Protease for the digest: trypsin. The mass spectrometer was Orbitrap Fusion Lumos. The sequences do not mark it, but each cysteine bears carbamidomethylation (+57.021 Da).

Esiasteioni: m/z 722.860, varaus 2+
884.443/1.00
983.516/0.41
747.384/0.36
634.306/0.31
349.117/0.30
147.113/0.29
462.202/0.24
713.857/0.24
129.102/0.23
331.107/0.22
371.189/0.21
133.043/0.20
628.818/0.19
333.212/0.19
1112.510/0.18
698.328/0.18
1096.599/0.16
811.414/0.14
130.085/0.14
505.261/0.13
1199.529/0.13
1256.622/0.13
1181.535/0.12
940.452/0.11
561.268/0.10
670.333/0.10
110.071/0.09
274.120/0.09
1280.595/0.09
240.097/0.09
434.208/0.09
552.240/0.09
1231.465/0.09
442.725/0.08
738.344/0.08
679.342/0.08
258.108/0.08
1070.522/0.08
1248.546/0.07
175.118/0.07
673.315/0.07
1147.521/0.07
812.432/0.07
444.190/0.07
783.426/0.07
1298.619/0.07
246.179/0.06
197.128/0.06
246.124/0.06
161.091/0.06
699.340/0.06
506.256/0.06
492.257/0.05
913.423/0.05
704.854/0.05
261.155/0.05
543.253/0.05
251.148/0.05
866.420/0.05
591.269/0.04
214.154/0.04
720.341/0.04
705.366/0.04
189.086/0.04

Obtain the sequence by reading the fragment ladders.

The neutral mass of the precursor (m/z 722.860, 2+) is 1443.705 Da.

We read the y series from the C-terminus, starting from water plus a proton (19.018):
y1 147.113: +128.095 = K
y2 246.179: +99.066 = V
y3 333.212: +87.033 = S
y5 505.261: +172.049 = a gap that could be D + G
y6 634.306: +129.045 = E
y7 747.384: +113.078 = L/I
y8 884.443: +137.059 = H
y9 983.516: +99.073 = V
y10 1096.599: +113.083 = L/I
y11 1256.622: +160.023 = C(+57.02)
MH+ minus the last y ion: 188.09 = a gap that could be S + T

b ions, from the N-terminus, starting at a proton (1.007):
b2 189.086: +188.079 = a gap that could be G + M, or S + T
b3 349.117: +160.031 = C(+57.02)
b4 462.202: +113.085 = L/I
b5 561.268: +99.066 = V
b6 698.328: +137.060 = H
b7 811.414: +113.086 = L/I
b8 940.452: +129.038 = E
b10 1112.510: +172.058 = a gap that could be D + G
b11 1199.529: +87.019 = S
Mass difference, last b ion to MH+ minus H2O: 227.17 = a gap that could be K + V

What the steps support is [188.079 Da]CLVHLE[172.058 Da]SVK; they leave the rest open. L = Leu or Ile.

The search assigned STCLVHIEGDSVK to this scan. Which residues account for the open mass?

- ST: calculated 188.080, observed 188.079
- GD: calculated 172.048, observed 172.058
Peptide mass: 1443.703 Da (calculated).

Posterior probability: 99%
Interpreted peaks:
110.07  imm(H)
129.10  y1-H2O
130.09  y1-NH3
133.04  imm(C(cam))
147.11  y1
161.09  a2
189.09  b2
246.18  y2
251.15  int HI
274.12  int CL
331.11  b3-H2O
333.21  y3
349.12  b3
434.21  y8-NH3^2
442.73  y8^2
444.19  b4-H2O
462.20  b4
492.26  y9^2
505.26  y5
543.25  b5-H2O
561.27  b5
591.27  b11-H2O^2
628.82  y11^2
634.31  y6
670.33  y12-H2O^2
679.34  y12^2
698.33  b6
713.86  parent-H2O^2
747.38  y7
811.41  b7
884.44  y8
940.45  b8
983.52  y9
1096.60  y10
1112.51  b10
1181.54  b11-H2O
1199.53  b11
1256.62  y11
1280.60  b12-H2O
1298.62  b12